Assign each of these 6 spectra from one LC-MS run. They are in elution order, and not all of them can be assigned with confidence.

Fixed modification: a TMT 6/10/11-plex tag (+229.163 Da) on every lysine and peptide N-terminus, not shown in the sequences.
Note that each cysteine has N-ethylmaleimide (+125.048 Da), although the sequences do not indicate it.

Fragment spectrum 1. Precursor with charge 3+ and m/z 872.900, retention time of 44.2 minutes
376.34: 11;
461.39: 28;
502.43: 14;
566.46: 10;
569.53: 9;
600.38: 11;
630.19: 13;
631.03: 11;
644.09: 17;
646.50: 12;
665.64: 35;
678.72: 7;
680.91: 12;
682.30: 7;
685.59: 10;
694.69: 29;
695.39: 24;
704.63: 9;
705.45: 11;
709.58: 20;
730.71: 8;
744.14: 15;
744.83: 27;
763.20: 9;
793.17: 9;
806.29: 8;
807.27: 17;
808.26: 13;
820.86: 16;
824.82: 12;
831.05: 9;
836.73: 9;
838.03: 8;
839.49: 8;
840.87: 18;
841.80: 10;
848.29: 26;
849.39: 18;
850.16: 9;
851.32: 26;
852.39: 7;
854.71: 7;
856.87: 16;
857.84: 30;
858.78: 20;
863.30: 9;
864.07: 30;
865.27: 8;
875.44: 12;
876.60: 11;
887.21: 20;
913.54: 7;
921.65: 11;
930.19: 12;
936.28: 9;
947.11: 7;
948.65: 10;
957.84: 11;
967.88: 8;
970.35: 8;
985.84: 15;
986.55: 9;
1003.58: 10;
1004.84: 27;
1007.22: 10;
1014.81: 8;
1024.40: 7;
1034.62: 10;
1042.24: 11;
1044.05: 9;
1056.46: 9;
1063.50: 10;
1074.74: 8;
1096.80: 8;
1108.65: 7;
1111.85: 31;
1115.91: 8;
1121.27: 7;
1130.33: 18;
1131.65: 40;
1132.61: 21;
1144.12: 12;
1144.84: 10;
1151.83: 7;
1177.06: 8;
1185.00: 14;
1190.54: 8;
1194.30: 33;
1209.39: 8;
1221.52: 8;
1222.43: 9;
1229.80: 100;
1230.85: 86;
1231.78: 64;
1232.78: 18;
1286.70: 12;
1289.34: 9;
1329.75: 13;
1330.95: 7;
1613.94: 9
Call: VGFLKPVSPKPTSLTK via the M+1 peak, very strong
Annotation: 376.34 = y_1, 875.44 = y_6, 1329.75 = y_8, 665.64 = y_8 2+, 807.27 = y_11 2+, 985.84 = y_12 2+, 1042.24 = y_13 2+, 695.39 = y_13 3+, 1115.91 = y_14 2+, 1144.12 = y_15 2+, 646.50 = b_4, 1003.58 = b_5, 502.43 = b_5 2+, 600.38 = b_7 2+, 1286.70 = b_8, 644.09 = b_8 2+, 970.35 = b_12 2+, 986.55 = b_5-NH3, 1111.85 = b_15-H2O 2+

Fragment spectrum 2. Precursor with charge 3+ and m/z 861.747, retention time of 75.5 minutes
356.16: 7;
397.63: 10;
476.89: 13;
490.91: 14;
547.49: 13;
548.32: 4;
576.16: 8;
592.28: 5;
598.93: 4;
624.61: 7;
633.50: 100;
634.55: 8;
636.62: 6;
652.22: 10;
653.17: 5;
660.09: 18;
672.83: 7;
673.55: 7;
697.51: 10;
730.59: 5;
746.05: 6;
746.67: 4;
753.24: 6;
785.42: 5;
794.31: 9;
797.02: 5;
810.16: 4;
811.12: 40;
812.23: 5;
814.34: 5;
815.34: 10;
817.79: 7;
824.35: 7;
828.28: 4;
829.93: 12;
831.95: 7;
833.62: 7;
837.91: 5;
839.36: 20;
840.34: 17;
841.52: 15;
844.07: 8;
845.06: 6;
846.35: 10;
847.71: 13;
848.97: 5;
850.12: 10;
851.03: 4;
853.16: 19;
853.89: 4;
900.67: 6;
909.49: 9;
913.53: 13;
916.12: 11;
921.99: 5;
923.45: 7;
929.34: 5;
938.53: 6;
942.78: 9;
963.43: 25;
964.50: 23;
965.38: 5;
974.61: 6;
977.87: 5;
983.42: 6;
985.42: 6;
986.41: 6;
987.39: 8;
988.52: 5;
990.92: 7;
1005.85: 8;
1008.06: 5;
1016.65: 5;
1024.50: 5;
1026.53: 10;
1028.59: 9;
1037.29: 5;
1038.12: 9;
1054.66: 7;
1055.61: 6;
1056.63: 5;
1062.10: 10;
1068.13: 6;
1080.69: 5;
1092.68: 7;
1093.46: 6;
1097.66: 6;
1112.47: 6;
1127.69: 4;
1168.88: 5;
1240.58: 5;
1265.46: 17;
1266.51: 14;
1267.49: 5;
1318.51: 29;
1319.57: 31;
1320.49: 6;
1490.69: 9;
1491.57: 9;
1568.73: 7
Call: EGGHSD(-h2o)WLGDPEEPLTGFSWR, weak / EGGHS(-h2o)DWLGDPEEPLTGFSWR, very weak / E(-h2o)GGHSDWLGDPEEPLTGFSWR, very weak
Same sequence; the site is what is uncertain.
Annotation for the leading candidate: 652.22 = y_5, 753.24 = y_6, 963.43 = y_8, 1318.51 = y_11, 660.09 = y_11 2+, 1490.69 = y_13, 987.39 = y_17 2+, 697.51 = b_5, 794.31 = b_6, 397.63 = b_6 2+, 490.91 = b_7 2+, 547.49 = b_8 2+, 576.16 = b_9 2+, 1265.46 = b_10, 633.50 = b_10 2+, 1491.57 = b_12, 811.12 = b_13 2+, 916.12 = b_15 2+, 592.28 = b_4-H2O, 653.17 = y_5 M+1, 1266.51 = b_10 M+1

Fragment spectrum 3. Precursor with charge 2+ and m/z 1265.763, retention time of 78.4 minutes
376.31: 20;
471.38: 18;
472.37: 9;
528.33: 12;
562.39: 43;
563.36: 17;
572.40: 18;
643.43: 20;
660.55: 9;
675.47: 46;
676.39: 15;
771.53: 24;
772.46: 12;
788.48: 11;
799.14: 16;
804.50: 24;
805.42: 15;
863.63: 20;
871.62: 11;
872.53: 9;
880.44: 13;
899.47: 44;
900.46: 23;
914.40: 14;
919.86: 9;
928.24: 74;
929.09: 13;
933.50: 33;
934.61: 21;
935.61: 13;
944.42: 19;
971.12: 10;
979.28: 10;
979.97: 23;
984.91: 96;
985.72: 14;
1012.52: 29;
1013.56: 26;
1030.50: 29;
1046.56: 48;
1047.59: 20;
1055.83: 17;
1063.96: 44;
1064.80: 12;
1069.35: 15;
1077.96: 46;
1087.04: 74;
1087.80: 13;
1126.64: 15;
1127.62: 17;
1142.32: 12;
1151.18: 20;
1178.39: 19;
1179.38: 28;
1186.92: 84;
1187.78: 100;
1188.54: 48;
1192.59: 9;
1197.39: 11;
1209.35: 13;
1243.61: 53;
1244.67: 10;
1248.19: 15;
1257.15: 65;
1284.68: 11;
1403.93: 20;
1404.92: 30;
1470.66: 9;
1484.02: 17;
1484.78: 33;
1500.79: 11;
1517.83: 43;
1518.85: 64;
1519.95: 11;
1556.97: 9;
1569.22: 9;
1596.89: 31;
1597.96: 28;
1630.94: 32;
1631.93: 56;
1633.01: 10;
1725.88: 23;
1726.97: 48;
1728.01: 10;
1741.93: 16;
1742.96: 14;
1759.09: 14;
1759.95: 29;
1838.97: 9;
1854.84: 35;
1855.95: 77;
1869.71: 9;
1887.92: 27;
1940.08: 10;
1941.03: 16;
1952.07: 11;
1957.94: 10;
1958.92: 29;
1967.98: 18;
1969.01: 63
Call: QITAQQINKLEELWK via the M+1 peak, strong
Annotation: 376.31 = y_1, 562.39 = y_2, 675.47 = y_3, 804.50 = y_4, 933.50 = y_5, 1046.56 = y_6, 1403.93 = y_7, 1517.83 = y_8, 1630.94 = y_9, 1759.09 = y_10, 1087.04 = y_14 2+, 471.38 = b_2, 572.40 = b_3, 643.43 = b_4, 771.53 = b_5, 899.47 = b_6, 1012.52 = b_7, 1126.64 = b_8, 1596.89 = b_10, 799.14 = b_10 2+, 1725.88 = b_11, 863.63 = b_11 2+, 928.24 = b_12 2+, 1967.98 = b_13, 1500.79 = y_8-NH3, 1941.03 = y_12-NH3, 1940.08 = y_12-H2O or a_13, 1257.15 = precursor-NH3 2+, 563.36 = y_2 M+1, 676.39 = y_3 M+1, 772.46 = b_5 M+1, 805.42 = y_4 M+1, 900.46 = b_6 M+1, 934.61 = y_5 M+1, 1047.59 = y_6 M+1, 1597.96 = b_10 M+1

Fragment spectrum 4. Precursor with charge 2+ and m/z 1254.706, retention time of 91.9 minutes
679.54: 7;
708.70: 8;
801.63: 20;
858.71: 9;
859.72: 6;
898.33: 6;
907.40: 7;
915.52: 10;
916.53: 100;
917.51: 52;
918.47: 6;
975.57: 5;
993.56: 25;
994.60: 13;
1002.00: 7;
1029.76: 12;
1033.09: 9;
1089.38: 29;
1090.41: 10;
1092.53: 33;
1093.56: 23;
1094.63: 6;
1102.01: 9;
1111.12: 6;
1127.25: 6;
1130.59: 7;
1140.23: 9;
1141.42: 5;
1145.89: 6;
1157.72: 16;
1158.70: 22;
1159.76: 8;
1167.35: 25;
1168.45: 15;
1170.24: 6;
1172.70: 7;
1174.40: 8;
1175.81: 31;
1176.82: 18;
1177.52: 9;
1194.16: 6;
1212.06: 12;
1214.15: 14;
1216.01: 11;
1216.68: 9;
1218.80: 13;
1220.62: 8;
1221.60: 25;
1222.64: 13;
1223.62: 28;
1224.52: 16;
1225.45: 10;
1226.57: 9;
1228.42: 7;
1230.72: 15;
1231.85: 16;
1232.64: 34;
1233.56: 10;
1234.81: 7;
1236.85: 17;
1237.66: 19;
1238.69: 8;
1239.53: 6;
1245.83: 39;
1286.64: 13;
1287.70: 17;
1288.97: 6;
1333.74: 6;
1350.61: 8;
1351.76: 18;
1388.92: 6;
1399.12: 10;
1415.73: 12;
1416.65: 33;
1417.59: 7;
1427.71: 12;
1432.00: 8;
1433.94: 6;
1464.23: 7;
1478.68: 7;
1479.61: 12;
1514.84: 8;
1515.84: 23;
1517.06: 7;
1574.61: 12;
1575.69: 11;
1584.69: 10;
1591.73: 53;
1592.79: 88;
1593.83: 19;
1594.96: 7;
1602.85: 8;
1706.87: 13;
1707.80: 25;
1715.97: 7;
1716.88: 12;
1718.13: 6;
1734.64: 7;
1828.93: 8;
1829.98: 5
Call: TIKDLQEEVSNLYNNIR via the M+1 peak, moderate / TIKDLQ(deam)EEVSNLYNNIR, very weak / TIKDLQEEVSN(deam)LYNNIR, very weak
A deamidated peptide is hard to tell from a heavier isotope of the unmodified one.
Annotation for the leading candidate: 993.56 = y_8, 1092.53 = y_9, 1221.60 = y_10, 1350.61 = y_11, 1478.68 = y_12, 1591.73 = y_13, 1706.87 = y_14, 916.53 = b_4, 1029.76 = b_5, 1157.72 = b_6, 1286.64 = b_7, 1415.73 = b_8, 1514.84 = b_9, 1715.97 = b_11, 1828.93 = b_12, 975.57 = y_8-H2O, 801.63 = b_3 or b_10 2+, 917.51 = b_4 M+1, 994.60 = y_8 M+1, 1093.56 = y_9 M+1, 1222.64 = y_10 M+1, 1829.98 = b_12 M+1

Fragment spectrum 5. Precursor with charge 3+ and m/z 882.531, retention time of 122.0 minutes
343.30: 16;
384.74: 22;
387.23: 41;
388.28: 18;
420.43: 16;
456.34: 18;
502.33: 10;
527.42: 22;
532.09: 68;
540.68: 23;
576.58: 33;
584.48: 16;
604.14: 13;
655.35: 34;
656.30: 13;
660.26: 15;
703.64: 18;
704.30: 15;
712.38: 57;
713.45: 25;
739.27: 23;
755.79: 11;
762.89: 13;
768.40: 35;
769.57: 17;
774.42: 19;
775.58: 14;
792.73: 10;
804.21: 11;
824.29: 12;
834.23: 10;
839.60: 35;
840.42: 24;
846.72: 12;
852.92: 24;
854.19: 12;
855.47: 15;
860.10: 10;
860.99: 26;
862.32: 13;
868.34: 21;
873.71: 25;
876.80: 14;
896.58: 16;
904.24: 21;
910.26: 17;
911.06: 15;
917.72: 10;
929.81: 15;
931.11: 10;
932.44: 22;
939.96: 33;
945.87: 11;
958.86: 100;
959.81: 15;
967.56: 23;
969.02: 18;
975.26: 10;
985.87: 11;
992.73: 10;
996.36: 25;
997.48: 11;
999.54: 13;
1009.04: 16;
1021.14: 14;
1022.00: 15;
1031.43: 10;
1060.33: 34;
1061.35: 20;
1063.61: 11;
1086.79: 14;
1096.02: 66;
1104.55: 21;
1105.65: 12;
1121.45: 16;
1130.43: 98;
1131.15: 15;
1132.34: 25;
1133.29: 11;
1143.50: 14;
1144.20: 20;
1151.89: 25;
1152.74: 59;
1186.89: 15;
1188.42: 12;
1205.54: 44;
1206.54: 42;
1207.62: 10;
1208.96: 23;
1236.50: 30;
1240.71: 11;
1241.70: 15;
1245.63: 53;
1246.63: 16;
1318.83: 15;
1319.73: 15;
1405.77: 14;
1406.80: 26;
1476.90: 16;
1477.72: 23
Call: LLAGALAGTTAASLTYPLDLVRAR via the M+2 peak, moderate
Annotation: 824.29 = y_15 2+, 343.30 = b_1, 456.34 = b_2, 527.42 = b_3, 584.48 = b_4, 655.35 = b_5, 768.40 = b_6, 839.60 = b_7, 896.58 = b_8, 1240.71 = b_12, 852.92 = b_16 2+, 656.30 = b_5 M+1, 769.57 = b_6 M+1, 840.42 = b_7 M+1

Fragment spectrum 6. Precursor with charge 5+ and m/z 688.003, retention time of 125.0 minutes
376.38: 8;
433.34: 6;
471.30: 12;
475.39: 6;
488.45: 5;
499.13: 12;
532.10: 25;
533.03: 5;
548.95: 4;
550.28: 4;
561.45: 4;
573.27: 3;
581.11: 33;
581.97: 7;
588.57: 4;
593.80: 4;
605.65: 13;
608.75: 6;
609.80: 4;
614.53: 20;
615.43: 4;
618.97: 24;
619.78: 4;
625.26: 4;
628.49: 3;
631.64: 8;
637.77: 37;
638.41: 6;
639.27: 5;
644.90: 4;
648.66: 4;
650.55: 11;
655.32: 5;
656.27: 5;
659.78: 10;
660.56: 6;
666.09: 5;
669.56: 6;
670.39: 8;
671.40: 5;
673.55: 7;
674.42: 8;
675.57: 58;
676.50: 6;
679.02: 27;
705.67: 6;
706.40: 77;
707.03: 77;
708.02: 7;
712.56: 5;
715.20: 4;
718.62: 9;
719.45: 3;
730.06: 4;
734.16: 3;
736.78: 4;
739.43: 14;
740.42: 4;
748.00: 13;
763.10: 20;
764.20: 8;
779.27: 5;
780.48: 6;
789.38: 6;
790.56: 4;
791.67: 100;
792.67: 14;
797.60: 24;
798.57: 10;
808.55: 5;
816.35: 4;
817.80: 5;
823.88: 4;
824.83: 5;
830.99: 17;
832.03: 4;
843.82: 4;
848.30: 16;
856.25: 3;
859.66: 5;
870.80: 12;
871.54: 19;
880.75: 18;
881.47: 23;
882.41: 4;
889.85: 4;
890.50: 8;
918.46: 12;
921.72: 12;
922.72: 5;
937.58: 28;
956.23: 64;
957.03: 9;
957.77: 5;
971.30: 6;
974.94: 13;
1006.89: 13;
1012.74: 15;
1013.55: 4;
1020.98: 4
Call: HVNVEGFSQPVAVFLGIPFAKPPLGSLR via the M+1 peak, very strong
Annotation: 739.43 = y_7, 706.40 = y_11 2+, 763.10 = y_12 2+, 791.67 = y_13 2+, 921.72 = y_15 2+, 1006.89 = y_17 2+, 614.53 = b_9 2+, 748.00 = b_12 2+, 797.60 = b_13 2+, 956.23 = b_16 2+, 1012.74 = b_17 2+, 918.46 = b_15-H2O 2+, 848.30 = y_14 2+ or b_6-NH3, 740.42 = y_7 M+1

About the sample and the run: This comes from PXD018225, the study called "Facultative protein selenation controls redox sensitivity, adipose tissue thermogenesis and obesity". Taxon: Mus musculus. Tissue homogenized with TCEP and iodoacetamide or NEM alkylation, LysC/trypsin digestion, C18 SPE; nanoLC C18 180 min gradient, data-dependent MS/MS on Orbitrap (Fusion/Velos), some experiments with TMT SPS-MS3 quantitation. Digestion was done with trypsin. Acquisition: CID on LTQ Orbitrap Velos. Fragment tolerance: 0.5 m/z.